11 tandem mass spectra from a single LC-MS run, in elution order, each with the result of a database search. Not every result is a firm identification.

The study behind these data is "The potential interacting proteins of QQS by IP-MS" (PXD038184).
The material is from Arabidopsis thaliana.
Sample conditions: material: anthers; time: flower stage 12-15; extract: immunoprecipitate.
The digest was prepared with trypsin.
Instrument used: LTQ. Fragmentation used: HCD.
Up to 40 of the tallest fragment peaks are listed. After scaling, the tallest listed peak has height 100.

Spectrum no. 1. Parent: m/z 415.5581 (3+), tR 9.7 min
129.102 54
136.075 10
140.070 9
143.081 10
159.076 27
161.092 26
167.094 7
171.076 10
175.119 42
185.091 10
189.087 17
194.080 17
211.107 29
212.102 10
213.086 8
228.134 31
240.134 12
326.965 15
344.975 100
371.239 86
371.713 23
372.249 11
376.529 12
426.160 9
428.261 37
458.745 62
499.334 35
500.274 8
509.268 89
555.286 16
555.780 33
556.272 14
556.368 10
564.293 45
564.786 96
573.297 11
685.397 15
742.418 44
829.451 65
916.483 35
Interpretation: VQTSSGE[+57.0215]KPVR
Match probability: 0.75
Other possibilities: something unlisted (prob. 0.25)
Identified fragments:
| m/z | ion |
|---|---|
| 161.092 | internal-TS-CO |
| 171.076 | internal-TS-H2O |
| 175.119 | y1 |
| 189.087 | internal-TS |
| 211.107 | b2-NH3 |
| 228.134 | b2 |
| 371.239 | y3 |
| 371.713 | y6(2+) |
| 458.745 | y8(2+) |
| 499.334 | y4 |
| 509.268 | y9(2+) |
| 564.293 | y10-H2O(2+) |
| 564.786 | y10-NH3(2+) |
| 573.297 | y10(2+) |
| 685.397 | y5 |
| 742.418 | y6 |
| 829.451 | y7 |
| 916.483 | y8 |

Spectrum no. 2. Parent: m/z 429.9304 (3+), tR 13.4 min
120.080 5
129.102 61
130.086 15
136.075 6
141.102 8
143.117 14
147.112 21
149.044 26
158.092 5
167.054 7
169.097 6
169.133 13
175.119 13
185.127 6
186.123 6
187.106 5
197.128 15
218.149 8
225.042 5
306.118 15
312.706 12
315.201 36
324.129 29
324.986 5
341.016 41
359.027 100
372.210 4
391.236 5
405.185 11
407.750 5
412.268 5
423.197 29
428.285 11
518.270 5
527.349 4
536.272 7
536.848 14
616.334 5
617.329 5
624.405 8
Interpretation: EH[+57.0215]VIKPVIPAK
Match probability: 0.40
Other possibilities: [+57.0215]-EHVIKPVIPAK (prob. 0.15); E[+57.0215]HVIKPVIPAK (prob. 0.15); something unlisted (prob. 0.30)
Identified fragments, taking the likeliest candidate:
| m/z | ion |
|---|---|
| 129.102 | y1-H2O |
| 130.086 | y1-NH3 |
| 147.112 | y1 |
| 218.149 | y2 |
| 306.118 | b2-H2O |
| 312.706 | y6(2+) |
| 315.201 | y3 |
| 324.129 | b2 |
| 372.210 | b6-H2O(2+) |
| 405.185 | b3-H2O |
| 423.197 | b3 |
| 428.285 | y4 |
| 518.270 | b4-H2O |
| 527.349 | y5 |
| 624.405 | y6 |

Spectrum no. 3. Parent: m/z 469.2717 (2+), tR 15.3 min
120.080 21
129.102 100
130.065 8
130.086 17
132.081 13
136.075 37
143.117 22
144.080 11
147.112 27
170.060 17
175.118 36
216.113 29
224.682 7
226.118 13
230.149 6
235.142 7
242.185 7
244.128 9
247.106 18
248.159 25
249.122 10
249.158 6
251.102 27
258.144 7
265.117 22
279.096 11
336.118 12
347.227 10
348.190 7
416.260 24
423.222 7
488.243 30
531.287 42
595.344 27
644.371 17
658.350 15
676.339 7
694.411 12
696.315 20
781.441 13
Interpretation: [+27.9949]-KSVTFVTK
Match probability: 0.85
Other possibilities: K[+27.9949]SVTFVTK (prob. 0.05)
Molecular formula: C43H72N10O13; Monoisotopic mass: 936.5280 Da; Residues whose order the peaks leave open: T4-F5
Identified fragments, taking the likeliest candidate:
| m/z | ion |
|---|---|
| 120.080 | immonium F |
| 129.102 | a1 |
| 130.086 | y1-NH3 |
| 147.112 | y1 |
| 226.118 | b2-H2O |
| 230.149 | y2-H2O |
| 244.128 | b2 |
| 248.159 | y2 |
| 347.227 | y3 |
| 348.190 | internal-VTF |
| 595.344 | y5 |
| 694.411 | y6 |
| 781.441 | y7 |

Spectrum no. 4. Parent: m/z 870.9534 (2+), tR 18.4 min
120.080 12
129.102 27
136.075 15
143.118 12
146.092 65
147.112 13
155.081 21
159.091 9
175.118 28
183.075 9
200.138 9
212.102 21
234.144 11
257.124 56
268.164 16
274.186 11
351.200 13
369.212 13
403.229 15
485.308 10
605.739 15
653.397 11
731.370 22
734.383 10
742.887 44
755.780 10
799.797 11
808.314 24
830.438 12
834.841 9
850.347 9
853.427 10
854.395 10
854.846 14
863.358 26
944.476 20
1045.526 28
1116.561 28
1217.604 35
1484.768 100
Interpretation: [+57.0215]-AQPGLTATNVNVDEVR
Match probability: 0.35
Other possibilities: something unlisted (prob. 0.65)
Identified fragments:
| m/z | ion |
|---|---|
| 155.081 | internal-PG |
| 175.118 | y1 |
| 257.124 | b2 |
| 268.164 | internal-PGL |
| 274.186 | y2 |
| 369.212 | internal-PGLT |
| 403.229 | y3 |
| 731.370 | y6 |
| 742.887 | y14(2+) |
| 830.438 | y7 |
| 944.476 | y8 |
| 1045.526 | y9 |
| 1116.561 | y10 |
| 1217.604 | y11 |
| 1484.768 | y14 |

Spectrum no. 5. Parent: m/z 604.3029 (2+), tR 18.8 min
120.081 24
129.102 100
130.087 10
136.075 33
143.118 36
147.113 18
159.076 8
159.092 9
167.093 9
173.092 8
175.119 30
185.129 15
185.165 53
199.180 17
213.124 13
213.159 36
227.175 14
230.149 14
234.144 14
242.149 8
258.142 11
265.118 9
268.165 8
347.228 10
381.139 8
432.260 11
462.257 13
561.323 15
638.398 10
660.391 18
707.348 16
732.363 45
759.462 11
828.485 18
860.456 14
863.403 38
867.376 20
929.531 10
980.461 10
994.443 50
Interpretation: LVMMGNEGSLR selected as M+1
Match probability: 0.99
Molecular formula: C49H87N15O16S2; Monoisotopic mass: 1205.5897 Da; Residues whose order the peaks leave open: L1-V2, G5-E7, G8-L10
Identified fragments:
| m/z | ion |
|---|---|
| 175.119 | y1 |
| 185.165 | a2 |
| 213.159 | b2 |
| 258.142 | internal-GSL |
| 432.260 | y4 |
| 732.363 | y7 |
| 863.403 | y8 |
| 994.443 | y9 |

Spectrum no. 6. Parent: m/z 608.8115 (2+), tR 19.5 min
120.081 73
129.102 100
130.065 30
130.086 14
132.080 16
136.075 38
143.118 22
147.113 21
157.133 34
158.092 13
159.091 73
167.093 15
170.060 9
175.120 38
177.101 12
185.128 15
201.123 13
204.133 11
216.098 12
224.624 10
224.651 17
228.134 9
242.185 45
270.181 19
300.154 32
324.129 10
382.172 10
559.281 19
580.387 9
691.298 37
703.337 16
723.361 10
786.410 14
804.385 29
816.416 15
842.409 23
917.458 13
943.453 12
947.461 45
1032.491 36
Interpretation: AIDLID[+57.0215]EAGSR
Match probability: 0.40
Other possibilities: AIDLIDE[+57.0215]AGSR (prob. 0.35); something unlisted (prob. 0.25)
Identified fragments, taking the likeliest candidate:
| m/z | ion |
|---|---|
| 157.133 | a2 |
| 158.092 | y1-NH3 |
| 175.120 | y1 |
| 185.128 | b2 |
| 216.098 | internal-AGS |
| 300.154 | b3 |
| 691.298 | y6 |
| 804.385 | y7 |
| 917.458 | y8 |
| 1032.491 | y9 |

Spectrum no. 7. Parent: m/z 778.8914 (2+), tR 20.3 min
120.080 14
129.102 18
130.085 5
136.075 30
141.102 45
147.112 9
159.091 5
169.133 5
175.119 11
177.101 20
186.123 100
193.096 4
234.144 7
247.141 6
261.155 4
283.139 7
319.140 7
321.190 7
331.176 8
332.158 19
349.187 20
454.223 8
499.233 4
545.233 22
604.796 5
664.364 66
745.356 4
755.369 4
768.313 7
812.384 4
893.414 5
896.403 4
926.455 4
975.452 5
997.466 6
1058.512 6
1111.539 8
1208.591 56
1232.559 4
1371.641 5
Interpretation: [+57.0215]-KYPGGAFDPLGYSK
Match probability: 0.85
Other possibilities: something unlisted (prob. 0.15)
Molecular formula: C73H105N17O21; Monoisotopic mass: 1555.7671 Da; Residues whose order the peaks leave open: G4-A6, F7-D8, P9-L10, G11-Y12
Identified fragments:
| m/z | ion |
|---|---|
| 120.080 | immonium F |
| 129.102 | y1-H2O |
| 130.085 | y1-NH3 |
| 136.075 | immonium Y |
| 147.112 | y1 |
| 186.123 | b1 |
| 234.144 | y2 |
| 283.139 | internal-PGGA |
| 321.190 | a2 |
| 331.176 | b2-H2O |
| 332.158 | b2-NH3 |
| 349.187 | b2 |
| 454.223 | y4 |
| 545.233 | internal-PGGAFD |
| 604.796 | y12(2+) |
| 664.364 | y6 |
| 893.414 | b8 |
| 926.455 | y8 |
| 1111.539 | y11 |
| 1208.591 | y12 |
| 1371.641 | y13 |

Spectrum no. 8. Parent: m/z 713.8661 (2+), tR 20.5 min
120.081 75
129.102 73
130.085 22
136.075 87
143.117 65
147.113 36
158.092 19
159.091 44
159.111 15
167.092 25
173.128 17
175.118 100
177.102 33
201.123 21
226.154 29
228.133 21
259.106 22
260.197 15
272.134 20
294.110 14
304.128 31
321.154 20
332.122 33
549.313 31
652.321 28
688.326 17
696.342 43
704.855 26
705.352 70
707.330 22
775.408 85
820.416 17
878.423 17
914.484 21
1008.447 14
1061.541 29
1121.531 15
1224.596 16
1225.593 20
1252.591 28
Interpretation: [+57.0215]-QYFRPEFLNR
Match probability: 0.35
Other possibilities: something unlisted (prob. 0.65)
Identified fragments:
| m/z | ion |
|---|---|
| 120.081 | immonium F |
| 136.075 | immonium Y |
| 158.092 | a1 |
| 175.118 | y1 |
| 228.133 | internal-LN |
| 272.134 | y2-NH3 |
| 321.154 | a2 |
| 332.122 | b2-NH3 |
| 549.313 | y4 |
| 652.321 | b4 |
| 704.855 | precursor-H2O(2+) |
| 705.352 | precursor-NH3(2+) |
| 775.408 | y6 |
| 878.423 | b6 |
| 914.484 | y7-NH3 |
| 1008.447 | b7-NH3 |
| 1061.541 | y8-NH3 |
| 1121.531 | b8-NH3 |
| 1224.596 | y9-NH3 |
| 1225.593 | y9-NH3 iso1 |
| 1252.591 | b9 |

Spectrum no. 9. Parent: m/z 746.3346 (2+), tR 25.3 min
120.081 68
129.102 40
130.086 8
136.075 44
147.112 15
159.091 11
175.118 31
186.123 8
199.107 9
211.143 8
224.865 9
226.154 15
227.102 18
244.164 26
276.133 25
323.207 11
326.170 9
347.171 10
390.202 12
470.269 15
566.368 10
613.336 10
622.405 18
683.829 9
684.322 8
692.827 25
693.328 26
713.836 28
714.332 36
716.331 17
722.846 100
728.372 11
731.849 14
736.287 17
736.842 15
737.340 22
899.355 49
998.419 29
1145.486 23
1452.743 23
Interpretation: AGFAFVYMED[+57.0215]ER
Match probability: 0.25
Other possibilities: AGFAFVYMEDE[+57.0215]R (prob. 0.20); AGFAFVYME[+57.0215]DER (prob. 0.20); AGFAFVYM[+57.0215]EDER (prob. 0.05); something unlisted (prob. 0.30)
Identified fragments, taking the likeliest candidate:
| m/z | ion |
|---|---|
| 120.081 | immonium F |
| 136.075 | immonium Y |
| 175.118 | y1 |
| 276.133 | b3 |
| 347.171 | b4 |
| 736.287 | y5 |
| 899.355 | y6 |
| 998.419 | y7 |
| 1145.486 | y8 |

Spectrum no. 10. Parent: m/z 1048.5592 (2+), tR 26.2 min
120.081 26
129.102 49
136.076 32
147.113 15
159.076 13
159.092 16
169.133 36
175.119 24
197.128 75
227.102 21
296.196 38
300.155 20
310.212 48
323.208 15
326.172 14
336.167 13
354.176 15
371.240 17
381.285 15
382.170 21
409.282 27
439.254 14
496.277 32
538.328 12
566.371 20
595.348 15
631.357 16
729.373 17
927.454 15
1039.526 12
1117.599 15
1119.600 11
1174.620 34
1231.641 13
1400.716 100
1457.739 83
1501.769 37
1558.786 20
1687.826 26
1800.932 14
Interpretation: VPVLETPE[+57.0215]GPIFESNAIAR
Match probability: 0.35
Other possibilities: VPVLETPEGPIFE[+57.0215]SNAIAR (prob. 0.35); something unlisted (prob. 0.30)
Identified fragments, taking the likeliest candidate:
| m/z | ion |
|---|---|
| 120.081 | immonium F |
| 169.133 | a2 |
| 175.119 | y1 |
| 197.128 | b2 |
| 296.196 | b3 |
| 310.212 | internal-PVL |
| 381.285 | a4 |
| 409.282 | b4 |
| 439.254 | internal-PVLE |
| 538.328 | b5 |
| 631.357 | y6 |
| 729.373 | y13(2+) |
| 1117.599 | y10 |
| 1174.620 | y11 |
| 1457.739 | y13 |
| 1558.786 | y14 |
| 1687.826 | y15 |
| 1800.932 | y16 |

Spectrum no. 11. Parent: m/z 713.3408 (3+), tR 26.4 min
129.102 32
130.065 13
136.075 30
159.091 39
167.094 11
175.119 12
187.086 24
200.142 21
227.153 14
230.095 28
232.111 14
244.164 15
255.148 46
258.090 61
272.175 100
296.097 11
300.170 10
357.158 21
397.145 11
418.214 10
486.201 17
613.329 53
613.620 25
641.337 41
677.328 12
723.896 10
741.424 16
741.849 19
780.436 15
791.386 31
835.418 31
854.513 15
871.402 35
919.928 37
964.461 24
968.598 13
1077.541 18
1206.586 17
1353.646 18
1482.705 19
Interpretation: WIPC[+57.0215]VEFELEH[+57.0215]GFVYR
Match probability: 0.75
Other possibilities: something unlisted (prob. 0.25)
Identified fragments:
| m/z | ion |
|---|---|
| 136.075 | immonium Y |
| 159.091 | immonium W |
| 175.119 | y1 |
| 230.095 | internal-PC[+57.0215]-CO |
| 258.090 | internal-PC[+57.0215] |
| 272.175 | a2 |
| 300.170 | b2 |
| 357.158 | internal-PC[+57.0215]V |
| 418.214 | y6(2+) |
| 486.201 | internal-PC[+57.0215]VE |
| 613.620 | y14(3+) |
| 641.337 | y5 |
| 677.328 | y10(2+) |
| 741.849 | y11(2+) |
| 791.386 | y12(2+) |
| 835.418 | y6 |
| 871.402 | y13(2+) |
| 919.928 | y14(2+) |
| 964.461 | y7 |
| 1077.541 | y8 |
| 1206.586 | y9 |
| 1353.646 | y10 |
| 1482.705 | y11 |